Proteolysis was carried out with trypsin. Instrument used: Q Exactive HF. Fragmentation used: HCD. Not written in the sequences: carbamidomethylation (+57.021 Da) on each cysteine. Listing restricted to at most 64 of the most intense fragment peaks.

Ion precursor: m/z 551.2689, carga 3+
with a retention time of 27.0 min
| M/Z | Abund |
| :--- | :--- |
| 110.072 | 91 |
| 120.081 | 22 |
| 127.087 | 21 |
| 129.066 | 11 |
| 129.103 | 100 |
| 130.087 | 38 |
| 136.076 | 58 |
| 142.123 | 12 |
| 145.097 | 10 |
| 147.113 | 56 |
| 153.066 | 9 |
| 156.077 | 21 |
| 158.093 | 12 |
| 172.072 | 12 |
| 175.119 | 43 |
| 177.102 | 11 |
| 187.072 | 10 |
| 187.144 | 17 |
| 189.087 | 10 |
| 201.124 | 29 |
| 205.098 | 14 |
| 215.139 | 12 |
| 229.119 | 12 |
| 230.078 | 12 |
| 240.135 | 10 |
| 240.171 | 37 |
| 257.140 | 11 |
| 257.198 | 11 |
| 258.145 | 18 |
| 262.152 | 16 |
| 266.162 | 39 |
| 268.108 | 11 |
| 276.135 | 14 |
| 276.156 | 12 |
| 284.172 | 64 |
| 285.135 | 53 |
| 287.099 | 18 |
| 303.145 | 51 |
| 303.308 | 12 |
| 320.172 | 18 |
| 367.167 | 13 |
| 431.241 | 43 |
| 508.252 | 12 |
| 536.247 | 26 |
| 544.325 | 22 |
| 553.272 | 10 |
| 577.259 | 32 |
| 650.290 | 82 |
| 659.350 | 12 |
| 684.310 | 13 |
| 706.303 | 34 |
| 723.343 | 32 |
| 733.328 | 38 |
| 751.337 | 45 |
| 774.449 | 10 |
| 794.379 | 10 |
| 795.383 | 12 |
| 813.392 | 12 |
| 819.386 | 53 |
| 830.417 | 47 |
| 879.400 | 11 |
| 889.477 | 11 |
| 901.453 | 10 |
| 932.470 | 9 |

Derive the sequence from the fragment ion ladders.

For the precursor at m/z 551.2689 in charge state 3+, the neutral mass is 1650.785 Da.

Here is the y series, read from the C-terminus and starting from water plus a proton (19.018):
y1 147.113: +128.095 = K
y2 284.172: +137.059 = H
y3 431.241: +147.069 = F
y4 544.325: +113.084 = L/I
y5 659.350: +115.025 = D
y7 830.417: +171.067 = a gap that may be G + N (this step gives no order)
y8 901.453: +71.036 = A
Spacing between the final y ion and MH+: 750.34 = unidentified residues

b ladder, starting at 1.007 for a proton, read from the N-terminus:
b2 320.172: +319.165 = a gap that may be R + Y (this step gives no order)
b4 536.247: +216.075 = a gap that may be D + T, or E + S (this step gives no order)
b5 650.290: +114.043 = N
b6 751.337: +101.047 = T
b(n) 879.400: +128.063 = a gap that may be Q, or A + G (this step gives no order)

From b 879.400, y 830.417 and the neutral mass: 57.02 = G
From b 879.400, y 659.350 and the neutral mass: 114.05 = N

Sequence with mass gaps: (319.165 Da)(216.075 Da)NTAGNDLFHK. L is written for L/I.

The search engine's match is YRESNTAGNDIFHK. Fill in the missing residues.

YR weighs 319.164, for the gap of 319.165.
ES weighs 216.075, for the gap of 216.075.
Calculated mass 1650.775 Da; observed 1650.785 Da.

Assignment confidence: 99%
Annotated peaks:
110.072 imm(H)
120.081 imm(F)
129.066 internal AG
129.103 y1-18
130.087 y1-17
136.076 imm(Y)
147.113 y1
172.072 internal GN
201.124 internal DI-28
229.119 internal DI
230.078 internal ND
257.140 internal FH-28
266.162 y2-18
284.172 y2
285.135 internal FH
287.099 internal GND
303.145 b2-17
320.172 b2
367.167 b6-18(2+)
431.241 y3
508.252 a4
536.247 b4
544.325 y4
650.290 b5
659.350 y5
723.343 a6
733.328 b6-18
751.337 b6
813.392 y7-17
830.417 y7
879.400 b8
901.453 y8